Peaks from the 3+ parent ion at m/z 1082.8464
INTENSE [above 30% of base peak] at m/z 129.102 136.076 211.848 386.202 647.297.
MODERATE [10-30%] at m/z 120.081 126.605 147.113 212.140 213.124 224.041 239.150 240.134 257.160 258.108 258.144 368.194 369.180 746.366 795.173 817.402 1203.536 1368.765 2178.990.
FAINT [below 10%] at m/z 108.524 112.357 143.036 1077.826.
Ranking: {"KQEPASEDLDALLDDFQKEEQAVNQEEK": "high, 90%"}
Monoisotopic mass: 3245.5212 Da | Precursor mass error: -1.2 ppm | Share of listed intensity explained: 63% | Backbone bonds with an ion: 7 of 27 | Measured neutral mass: 3245.517 Da | Residues whose order the peaks leave open: K1-Q2, P4-K18, E19-Q21, N24-E27
Assigned peaks: y1 at 147.11; y5 at 647.30; y6 at 746.37; y7 at 817.40; y10 at 1203.54; b2 at 257.16; b3 at 386.20; y1-18 at 129.10; y2-18 at 258.14; b2-18 at 239.15; b2-17 at 240.13; b3-18 at 368.19; b3-17 at 369.18; int. QE at 258.11; F immonium at 120.08

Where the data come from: Species of origin: Bacillus subtilis subsp. subtilis str. 168. Conditions of this sample: strain: 168. Digest: trypsin. Measurements were performed with Q Exactive as the instrument.